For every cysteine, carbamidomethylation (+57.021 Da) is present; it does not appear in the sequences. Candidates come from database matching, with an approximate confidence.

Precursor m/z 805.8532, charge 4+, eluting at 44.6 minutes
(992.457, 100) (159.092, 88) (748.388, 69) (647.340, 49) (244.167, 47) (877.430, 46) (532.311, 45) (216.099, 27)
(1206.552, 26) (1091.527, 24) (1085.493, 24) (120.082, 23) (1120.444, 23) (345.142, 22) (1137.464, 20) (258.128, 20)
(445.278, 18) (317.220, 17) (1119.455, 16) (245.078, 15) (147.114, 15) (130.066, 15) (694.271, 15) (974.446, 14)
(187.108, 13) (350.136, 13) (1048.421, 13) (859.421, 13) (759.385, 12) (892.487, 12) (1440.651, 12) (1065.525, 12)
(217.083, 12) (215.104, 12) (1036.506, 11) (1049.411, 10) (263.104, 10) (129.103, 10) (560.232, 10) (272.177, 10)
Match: WAYNNSDGGTAWISQESFDVDETDSGAGLK
Conf.: probable
Chemical formula: C139H198N36O53
Theoretical neutral mass: 3219.3905 Da
Explained intensity: 81%
Backbone bonds with an ion: 13 of 29
Protein: DNA fragmentation factor subunit alpha (DFFA, O00273)
Protein positions: 94-123
Observed mass: 3219.384 Da
Stretches of unproven order: W1-A2, Y3-A11, W12-E16, S17-F18, G26-A27, G28-L29
What each peak is: y1 147.114; y3 317.220; y5 445.278; y6 532.311; y7 647.340; y8 748.388; y9 877.430; y10 992.457; y11 1091.527; y12 1206.552; y14 1440.651; b2 258.128; b11 1137.464; y1-H2O 129.103; y9-H2O 859.421; y10-H2O 974.446; b10-H2O 1048.421; b11-H2O 1119.455; b11-NH3 1120.444; int. DV-CO 187.108; int. DV 215.104; int. SQ 216.099; int. ES 217.083; int. DE 245.078; int. FD 263.104; int. SQE 345.142; int. SFD 350.136; imm(F) 120.082; imm(W) 159.092

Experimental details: Source organism: Homo sapiens. Proteins were cut into peptides with trypsin. Note that fragmentation was by HCD.